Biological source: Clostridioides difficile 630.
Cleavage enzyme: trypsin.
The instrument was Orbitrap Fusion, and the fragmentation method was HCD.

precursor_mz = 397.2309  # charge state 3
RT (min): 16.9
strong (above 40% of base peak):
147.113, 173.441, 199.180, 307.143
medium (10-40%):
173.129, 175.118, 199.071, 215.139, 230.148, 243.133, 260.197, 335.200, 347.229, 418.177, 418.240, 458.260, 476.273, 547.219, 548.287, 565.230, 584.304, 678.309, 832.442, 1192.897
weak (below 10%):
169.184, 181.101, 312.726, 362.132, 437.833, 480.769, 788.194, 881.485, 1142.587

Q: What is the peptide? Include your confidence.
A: {"KTKENIESLK": "99%"}

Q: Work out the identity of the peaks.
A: 147.113 = y1, 230.148 = b2, 260.197 = y2, 347.229 = y3, 458.260 = y4-18, 476.273 = y4, 480.769 = y8^2, 584.304 = b5-17, 832.442 = y7